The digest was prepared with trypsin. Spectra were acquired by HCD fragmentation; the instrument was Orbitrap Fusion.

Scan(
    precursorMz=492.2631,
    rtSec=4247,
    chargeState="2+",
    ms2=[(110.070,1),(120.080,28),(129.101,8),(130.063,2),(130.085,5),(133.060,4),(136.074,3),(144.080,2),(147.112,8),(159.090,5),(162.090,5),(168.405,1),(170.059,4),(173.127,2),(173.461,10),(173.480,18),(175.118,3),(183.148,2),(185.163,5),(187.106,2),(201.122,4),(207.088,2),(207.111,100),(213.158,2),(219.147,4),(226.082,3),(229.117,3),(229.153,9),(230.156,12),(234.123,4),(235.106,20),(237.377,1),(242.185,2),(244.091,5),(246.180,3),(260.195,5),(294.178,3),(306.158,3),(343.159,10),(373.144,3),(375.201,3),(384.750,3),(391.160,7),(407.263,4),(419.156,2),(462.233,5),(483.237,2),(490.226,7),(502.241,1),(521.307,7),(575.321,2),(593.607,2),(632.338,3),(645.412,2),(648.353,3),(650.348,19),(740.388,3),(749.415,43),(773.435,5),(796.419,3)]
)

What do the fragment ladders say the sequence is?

A precursor at m/z 492.2631 with charge 2+ means a neutral mass of 982.512 Da.

Beginning at water plus a proton (19.018), read the y ions from the C-terminus:
y1 147.112: +128.094 = K
y2 260.195: +113.083 = L/I
y3 407.263: +147.068 = F
y4 521.307: +114.044 = N
y5 650.348: +129.041 = E
y6 749.415: +99.067 = V
From the last y ion up to MH+: 234.10 = a gap, perhaps A + Y, or F + S, or H + P

Combined: <234.10>VENFLK. These steps give only the mass of each gap. Leu and Ile weigh the same, so both are written L.

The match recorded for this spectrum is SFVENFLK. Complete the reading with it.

234.10: SF, 234.100 by calculation
The whole peptide comes to 982.512 Da, against 982.512 measured.

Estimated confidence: 0.99
Assigned peaks: 147.112 [y1], 260.195 [y2], 407.263 [y3], 521.307 [y4], 650.348 [y5], 749.415 [y6], 235.106 [b2], 129.101 [y1-H2O], 130.085 [y1-NH3], 242.185 [y2-H2O], 632.338 [y5-H2O], 207.111 [a2], 201.122 [internal-VE-CO], 226.082 [internal-EN-H2O], 229.117 [internal-VE], 244.091 [internal-EN], 343.159 [internal-VEN], 375.201 [internal-NFL], 391.160 [internal-ENF], 490.226 [internal-FVEN], 120.080 [F immonium]